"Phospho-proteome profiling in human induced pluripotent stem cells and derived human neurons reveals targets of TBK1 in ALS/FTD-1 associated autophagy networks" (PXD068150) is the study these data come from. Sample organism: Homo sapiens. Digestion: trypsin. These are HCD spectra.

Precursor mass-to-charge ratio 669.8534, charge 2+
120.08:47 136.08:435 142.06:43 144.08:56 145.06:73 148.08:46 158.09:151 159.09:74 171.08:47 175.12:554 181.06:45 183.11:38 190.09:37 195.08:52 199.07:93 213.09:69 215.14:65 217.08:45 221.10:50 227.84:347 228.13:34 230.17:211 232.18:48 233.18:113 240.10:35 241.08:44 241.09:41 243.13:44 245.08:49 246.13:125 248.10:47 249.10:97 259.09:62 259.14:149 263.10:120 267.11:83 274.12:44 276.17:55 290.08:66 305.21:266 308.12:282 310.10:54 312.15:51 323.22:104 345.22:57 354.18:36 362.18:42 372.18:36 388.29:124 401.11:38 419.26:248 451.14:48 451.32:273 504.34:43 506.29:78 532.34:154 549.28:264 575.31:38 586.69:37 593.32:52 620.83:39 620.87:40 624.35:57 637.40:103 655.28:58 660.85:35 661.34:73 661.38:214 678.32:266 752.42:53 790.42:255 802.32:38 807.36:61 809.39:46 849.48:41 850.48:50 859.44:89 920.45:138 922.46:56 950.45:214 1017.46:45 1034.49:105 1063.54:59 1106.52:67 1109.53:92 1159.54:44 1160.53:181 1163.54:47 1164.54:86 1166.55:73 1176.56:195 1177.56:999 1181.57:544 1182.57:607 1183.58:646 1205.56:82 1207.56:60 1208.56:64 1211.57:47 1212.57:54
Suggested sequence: [TMTpro]-NLEEC[Carbamidomethyl]ITR
Est. probability: 99%
Formula: C49[13C]7H96N14[15N]2O19S
Precursor mass error: -0.9 ppm
Intensity explained: 27%
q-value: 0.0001
Protein match: LINE-1 retrotransposable element ORF1 protein (L1RE1, Q9UN81)
Position in protein: 72-79
Identified fragments: 175.12 (y1), 678.32 (y5), 305.21 (tag ion), 549.28 (y4), 790.42 (b4), 419.26 (b1), 950.45 (b5), 661.38 (b3), 532.34 (b2), 158.09 (y1-NH3), 259.14 (y2-NH3), 920.45 (y7), 661.34 (p-NH3++), 807.36 (y6), 1063.54 (b6), 922.46 (a5), 276.17 (y2), 504.34 (a2), 372.18 (internal LEE), 660.85 (p-H2O++)